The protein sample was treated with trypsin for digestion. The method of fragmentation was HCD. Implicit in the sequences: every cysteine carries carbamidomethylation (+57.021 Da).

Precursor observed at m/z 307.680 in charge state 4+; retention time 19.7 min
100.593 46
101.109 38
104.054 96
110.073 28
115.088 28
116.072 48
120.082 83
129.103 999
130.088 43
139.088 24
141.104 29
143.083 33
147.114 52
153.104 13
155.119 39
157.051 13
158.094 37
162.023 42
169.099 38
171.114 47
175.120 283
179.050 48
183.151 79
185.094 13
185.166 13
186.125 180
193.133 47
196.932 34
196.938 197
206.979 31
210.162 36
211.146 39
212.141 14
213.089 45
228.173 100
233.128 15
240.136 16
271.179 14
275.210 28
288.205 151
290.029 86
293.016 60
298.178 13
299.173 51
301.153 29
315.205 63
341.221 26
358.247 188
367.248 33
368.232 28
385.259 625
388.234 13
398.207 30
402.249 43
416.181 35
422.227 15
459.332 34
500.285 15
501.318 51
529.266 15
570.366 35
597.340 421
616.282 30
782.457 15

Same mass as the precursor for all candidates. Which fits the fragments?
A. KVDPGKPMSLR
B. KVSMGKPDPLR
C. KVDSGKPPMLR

The answer is B. For the b and y ions, the match counts are 3 for A, 11 for B and 3 for C.

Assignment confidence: 0.99
What each peak is: 101.109: a1 | 104.054: imm(M) | 158.094: y1-17 | 175.120: y1 | 185.094: int. PD-28 | 186.125: int. GK | 193.133: y3^2+ | 210.162: b2-18 | 211.146: b2-17 | 213.089: int. PD | 228.173: b2 | 271.179: y2-17 | 288.205: y2 | 298.178: b3-17 | 299.173: y5^2+ | 315.205: b3 | 367.248: y3-18 | 368.232: y3-17 | 385.259: y3 | 398.207: int. GKPD | 422.227: b8^2+ | 500.285: y4 | 597.340: y5 | 782.457: y7